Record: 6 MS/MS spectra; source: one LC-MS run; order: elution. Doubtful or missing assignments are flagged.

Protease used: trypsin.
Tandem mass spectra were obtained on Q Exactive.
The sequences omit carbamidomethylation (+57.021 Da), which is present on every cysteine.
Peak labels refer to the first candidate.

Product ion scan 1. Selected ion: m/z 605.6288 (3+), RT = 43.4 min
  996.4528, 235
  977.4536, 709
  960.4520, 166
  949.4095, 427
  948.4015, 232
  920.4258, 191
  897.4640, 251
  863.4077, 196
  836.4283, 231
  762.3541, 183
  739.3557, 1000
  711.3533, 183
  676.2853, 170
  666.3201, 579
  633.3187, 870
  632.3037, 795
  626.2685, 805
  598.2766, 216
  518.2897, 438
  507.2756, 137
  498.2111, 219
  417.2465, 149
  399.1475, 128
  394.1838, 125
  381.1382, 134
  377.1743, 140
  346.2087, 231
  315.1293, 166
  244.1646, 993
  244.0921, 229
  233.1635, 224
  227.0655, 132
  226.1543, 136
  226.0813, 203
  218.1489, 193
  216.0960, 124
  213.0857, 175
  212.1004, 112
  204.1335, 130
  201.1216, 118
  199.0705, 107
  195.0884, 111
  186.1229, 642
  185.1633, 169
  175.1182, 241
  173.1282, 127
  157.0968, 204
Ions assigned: y2 218.1489 | y3 346.2087 | y4 417.2465 | y5 518.2897 | y6 633.3187 | y8 863.4077 | y9 920.4258 | y10 977.4536 | b5 498.2111 | b7 626.2685 | b8 739.3557 | y2-NH3 201.1216 | a7 598.2766 | a8 711.3533
Assignment: TMGHAGAIVGGSE(me)DTAQAK
Est. probability: 75%
Next best: TMGHAGAIVGGSED(me)TAQAK [5%]
Positional isomers that this scan does not fully resolve.

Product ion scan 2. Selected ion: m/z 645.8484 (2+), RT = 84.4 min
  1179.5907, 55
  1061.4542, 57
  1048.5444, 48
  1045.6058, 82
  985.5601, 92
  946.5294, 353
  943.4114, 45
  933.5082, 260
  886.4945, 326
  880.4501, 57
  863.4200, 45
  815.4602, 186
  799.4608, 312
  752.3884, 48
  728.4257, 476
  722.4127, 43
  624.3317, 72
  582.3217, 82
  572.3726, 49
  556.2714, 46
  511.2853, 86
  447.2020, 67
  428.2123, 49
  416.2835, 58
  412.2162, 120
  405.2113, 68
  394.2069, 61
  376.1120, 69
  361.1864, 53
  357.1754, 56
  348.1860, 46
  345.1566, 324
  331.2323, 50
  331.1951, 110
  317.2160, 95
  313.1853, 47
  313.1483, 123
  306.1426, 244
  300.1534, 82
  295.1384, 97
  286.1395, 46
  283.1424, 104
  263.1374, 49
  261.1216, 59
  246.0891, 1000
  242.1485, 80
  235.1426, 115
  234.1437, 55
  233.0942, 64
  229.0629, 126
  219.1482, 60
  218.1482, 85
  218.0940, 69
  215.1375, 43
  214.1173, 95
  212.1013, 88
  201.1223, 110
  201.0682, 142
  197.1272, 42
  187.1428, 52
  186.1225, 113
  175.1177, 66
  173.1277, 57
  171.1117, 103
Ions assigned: y1 175.1177 | y6 722.4127 | y8 933.5082 | y9 1048.5444 | b3 242.1485 | b4 357.1754
Assignment: AGIDPNTGYILR picked at isotope +1
Est. probability: 65%
Next best: none

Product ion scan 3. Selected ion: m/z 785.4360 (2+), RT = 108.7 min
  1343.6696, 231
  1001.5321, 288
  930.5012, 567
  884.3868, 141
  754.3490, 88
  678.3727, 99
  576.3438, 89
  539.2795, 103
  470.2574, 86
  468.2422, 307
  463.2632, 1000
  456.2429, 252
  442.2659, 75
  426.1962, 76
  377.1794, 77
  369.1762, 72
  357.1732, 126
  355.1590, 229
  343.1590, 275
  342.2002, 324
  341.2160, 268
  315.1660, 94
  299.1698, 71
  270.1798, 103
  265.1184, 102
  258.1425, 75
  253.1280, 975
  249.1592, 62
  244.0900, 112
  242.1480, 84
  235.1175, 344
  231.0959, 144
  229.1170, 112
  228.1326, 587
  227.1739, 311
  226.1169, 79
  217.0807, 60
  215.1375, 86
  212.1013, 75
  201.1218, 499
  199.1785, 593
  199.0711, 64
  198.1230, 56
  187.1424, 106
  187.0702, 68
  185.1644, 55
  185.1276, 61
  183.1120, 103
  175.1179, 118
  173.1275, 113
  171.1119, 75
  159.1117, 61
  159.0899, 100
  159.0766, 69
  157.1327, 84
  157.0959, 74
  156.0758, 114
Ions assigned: y1 156.0758 | y2 253.1280 | y4 463.2632 | y5 576.3438 | y8 930.5012 | y9 1001.5321 | b2 227.1739 | b3 342.2002 | b5 470.2574 | y2-H2O 235.1175 | a2 199.1785 | a5 442.2659 | int GV 157.0959 | int DA-CO 159.0766 | int VA 171.1119 | int DA 187.0702 | int PQ-CO 198.1230 | int LD-CO 201.1218 | int PQ 226.1169 | int AGV 228.1326 | int LD 229.1170 | int DAG 244.0900 | int AGVA 299.1698 | int DAGV 343.1590 | int PQE 355.1590 | int LDAG 357.1732 | int APQE 426.1962 | int PQEI 468.2422 | int PQEIPL 678.3727
Assignment: LLDAGVAPQEIPLPH
Est. probability: 99%
Next best: none

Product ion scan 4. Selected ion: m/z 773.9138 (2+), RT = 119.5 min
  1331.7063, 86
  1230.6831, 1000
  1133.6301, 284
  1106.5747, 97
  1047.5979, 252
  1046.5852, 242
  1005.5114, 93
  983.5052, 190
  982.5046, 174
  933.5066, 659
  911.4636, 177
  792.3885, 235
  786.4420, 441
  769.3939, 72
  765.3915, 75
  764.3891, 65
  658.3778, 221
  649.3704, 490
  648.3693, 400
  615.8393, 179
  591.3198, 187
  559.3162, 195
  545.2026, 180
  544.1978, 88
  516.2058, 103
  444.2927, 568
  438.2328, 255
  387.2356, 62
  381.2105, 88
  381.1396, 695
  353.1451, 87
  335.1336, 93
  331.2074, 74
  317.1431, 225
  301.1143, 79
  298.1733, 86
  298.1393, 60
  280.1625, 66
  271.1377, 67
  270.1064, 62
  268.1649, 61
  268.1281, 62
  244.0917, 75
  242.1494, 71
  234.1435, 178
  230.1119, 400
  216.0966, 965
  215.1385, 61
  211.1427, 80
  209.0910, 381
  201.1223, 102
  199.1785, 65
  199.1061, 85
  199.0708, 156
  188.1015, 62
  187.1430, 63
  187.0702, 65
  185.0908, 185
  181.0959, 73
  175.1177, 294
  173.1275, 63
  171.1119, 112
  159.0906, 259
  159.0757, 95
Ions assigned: y1 175.1177 | y3 331.2074 | y4 444.2927 | y5 559.3162 | y6 658.3778 | y7 786.4420 | y8 933.5066 | y9 1046.5852 | y10 1133.6301 | y11 1230.6831 | y11++ 615.8393 | y12 1331.7063 | b2 216.0966 | b3 317.1431 | b2-NH3 199.0708 | a2 188.1015 | p-NH3++ 765.3915 | int LG 171.1119 | int SL-CO 173.1275 | int TP-H2O 181.0959 | int PS 185.0908 | int TP 199.1061 | int SL 201.1223 | int PSL-H2O 280.1625 | int PSL 298.1733 | y9 isotope 1047.5979
Assignment: TNTPSLFQVDLGVR
Est. probability: 99%
Next best: none

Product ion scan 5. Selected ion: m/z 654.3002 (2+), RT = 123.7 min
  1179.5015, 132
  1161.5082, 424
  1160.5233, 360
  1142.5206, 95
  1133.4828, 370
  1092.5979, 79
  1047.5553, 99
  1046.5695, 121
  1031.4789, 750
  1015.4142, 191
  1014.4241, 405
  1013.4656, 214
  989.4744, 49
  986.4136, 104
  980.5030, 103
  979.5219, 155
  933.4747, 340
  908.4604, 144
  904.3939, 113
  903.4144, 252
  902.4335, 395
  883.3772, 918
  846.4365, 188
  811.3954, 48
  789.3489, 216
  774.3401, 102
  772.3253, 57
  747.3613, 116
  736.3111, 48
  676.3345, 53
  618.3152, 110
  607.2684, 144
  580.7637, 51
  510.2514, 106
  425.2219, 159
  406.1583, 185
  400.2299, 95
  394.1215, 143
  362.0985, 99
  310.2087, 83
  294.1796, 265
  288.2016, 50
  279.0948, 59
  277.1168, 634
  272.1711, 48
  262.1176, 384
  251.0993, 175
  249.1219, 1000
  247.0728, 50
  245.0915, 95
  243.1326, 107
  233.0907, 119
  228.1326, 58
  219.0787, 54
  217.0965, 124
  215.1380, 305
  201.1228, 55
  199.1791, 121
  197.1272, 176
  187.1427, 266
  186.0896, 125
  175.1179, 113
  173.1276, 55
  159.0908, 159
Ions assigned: y2 294.1796 | y6 789.3489 | y7 902.4335 | y8 1031.4789 | y9 1160.5233 | y9++ 580.7637 | b2 277.1168 | b3 406.1583 | b8 1014.4241 | y6-NH3 772.3253 | y8-H2O 1013.4656 | y9-H2O 1142.5206 | a2 249.1219 | int EL-CO 215.1380 | int LN 228.1326 | int EL 243.1326 | int D(na)L 251.0993
Assignment: FEELNMDLFK, carrying a sodium ion in place of a proton (+21.982 Da) at an undetermined site
Est. probability: 90%
Next best: none

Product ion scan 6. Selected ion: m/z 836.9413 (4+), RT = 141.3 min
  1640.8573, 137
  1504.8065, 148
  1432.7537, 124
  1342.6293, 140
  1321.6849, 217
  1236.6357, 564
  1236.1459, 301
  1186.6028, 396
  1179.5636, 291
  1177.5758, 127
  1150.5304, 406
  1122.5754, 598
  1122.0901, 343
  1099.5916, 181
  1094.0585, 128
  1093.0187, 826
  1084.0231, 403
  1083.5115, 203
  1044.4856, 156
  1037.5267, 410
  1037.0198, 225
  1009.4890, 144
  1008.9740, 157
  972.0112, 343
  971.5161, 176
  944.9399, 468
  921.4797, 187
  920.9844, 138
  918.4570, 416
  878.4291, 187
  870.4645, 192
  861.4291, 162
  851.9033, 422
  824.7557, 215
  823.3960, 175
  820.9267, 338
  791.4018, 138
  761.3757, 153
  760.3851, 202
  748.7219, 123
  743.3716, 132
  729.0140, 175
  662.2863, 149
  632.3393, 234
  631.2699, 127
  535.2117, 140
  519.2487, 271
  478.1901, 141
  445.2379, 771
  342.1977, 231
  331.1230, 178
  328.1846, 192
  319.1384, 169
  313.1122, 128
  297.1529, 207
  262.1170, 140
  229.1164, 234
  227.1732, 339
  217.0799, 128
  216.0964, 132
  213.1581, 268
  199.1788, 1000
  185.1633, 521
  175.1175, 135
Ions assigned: none
Assignment: none found